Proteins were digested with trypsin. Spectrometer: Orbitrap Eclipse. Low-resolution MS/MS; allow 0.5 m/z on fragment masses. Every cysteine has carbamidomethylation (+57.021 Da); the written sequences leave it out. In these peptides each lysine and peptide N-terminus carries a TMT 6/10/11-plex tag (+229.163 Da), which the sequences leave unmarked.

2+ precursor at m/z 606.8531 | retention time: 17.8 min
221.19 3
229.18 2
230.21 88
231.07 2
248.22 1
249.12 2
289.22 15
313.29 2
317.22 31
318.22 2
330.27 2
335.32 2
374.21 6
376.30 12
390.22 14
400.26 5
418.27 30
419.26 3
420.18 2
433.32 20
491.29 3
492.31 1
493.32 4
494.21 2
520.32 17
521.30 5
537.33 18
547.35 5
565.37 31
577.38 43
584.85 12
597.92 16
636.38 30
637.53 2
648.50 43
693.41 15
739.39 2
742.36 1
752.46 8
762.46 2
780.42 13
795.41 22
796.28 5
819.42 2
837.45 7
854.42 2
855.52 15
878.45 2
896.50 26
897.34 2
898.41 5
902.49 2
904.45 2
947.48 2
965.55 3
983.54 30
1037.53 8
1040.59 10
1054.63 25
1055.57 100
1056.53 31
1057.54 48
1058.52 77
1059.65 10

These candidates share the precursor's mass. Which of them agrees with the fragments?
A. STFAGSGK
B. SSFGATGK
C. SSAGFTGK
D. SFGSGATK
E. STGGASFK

Option A: STFAGSGK.

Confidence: very strong, 99%
Fragment matches: y1+ at 376.30 | y2+ at 433.32 | y3+ at 520.32 | y4+ at 577.38 | y5+ at 648.50 | y6+ at 795.41 | y7+ at 896.50 | b1+ at 317.22 | b2+ at 418.27 | b3+ at 565.37 | b4+ at 636.38 | b5+ at 693.41 | b6+ at 780.42 | b7+ at 837.45 | b2-H2O+ at 400.26 | b3-H2O+ at 547.35 | b6-H2O+ at 762.46 | b7-H2O+ at 819.42 | a1+ at 289.22 | a2+ at 390.22 | a3+ at 537.33 | a6+ at 752.46 | precursor-H2O++ at 597.92 | b2+ 13C at 419.26 | y3+ 13C at 521.30 | b4+ 13C at 637.53 | y6+ 13C at 796.28 | y7+ 13C at 897.34